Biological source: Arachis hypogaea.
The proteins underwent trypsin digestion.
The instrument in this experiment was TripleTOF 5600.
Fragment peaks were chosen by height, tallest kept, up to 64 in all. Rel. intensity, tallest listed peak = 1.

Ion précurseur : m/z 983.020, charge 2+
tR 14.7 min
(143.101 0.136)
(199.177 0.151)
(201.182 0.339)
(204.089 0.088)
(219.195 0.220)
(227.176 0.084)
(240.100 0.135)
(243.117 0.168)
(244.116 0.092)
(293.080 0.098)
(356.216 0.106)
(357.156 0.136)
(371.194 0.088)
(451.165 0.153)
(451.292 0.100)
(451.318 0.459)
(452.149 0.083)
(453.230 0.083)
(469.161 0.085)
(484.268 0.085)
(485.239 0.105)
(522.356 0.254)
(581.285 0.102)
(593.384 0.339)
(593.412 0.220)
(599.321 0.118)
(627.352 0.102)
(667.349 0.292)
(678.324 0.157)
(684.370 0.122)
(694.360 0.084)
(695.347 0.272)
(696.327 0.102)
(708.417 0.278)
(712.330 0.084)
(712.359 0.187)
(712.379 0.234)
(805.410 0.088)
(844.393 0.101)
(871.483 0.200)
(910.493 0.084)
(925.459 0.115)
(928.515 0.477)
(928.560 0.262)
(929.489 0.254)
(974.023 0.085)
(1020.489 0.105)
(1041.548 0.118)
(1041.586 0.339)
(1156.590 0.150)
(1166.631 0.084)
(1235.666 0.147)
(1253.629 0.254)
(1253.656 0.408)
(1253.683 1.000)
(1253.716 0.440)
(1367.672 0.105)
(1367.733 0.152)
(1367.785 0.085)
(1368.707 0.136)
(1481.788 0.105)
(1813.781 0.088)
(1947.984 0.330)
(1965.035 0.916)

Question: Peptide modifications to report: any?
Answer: Yes. To report: an iTRAQ 8-plex tag on K15.

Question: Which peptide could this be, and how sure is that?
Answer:
  LLEQNNPDLGYDAAK[iTRAQ8plex] (99%)

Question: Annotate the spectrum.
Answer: y1 at 451.318; y2 at 522.356; y3 at 593.384; y4 at 708.417; y5 at 871.483; y6 at 928.515; y7 at 1041.586; y9 at 1253.656; y10 at 1367.733; y10²⁺ at 684.370; y12²⁺ at 805.410; b2 at 227.176; b3 at 356.216; b4 at 484.268; b6 at 712.359; y6-H2O at 910.493; y9-H2O at 1235.666; b5-NH3 at 581.285; b6-H2O at 694.360; b6-NH3 at 695.347; b9-NH3 at 1020.489; a2 at 199.177; p-H2O²⁺ at 974.023; p at 1965.035; internal LEQ at 371.194; internal LEQN at 485.239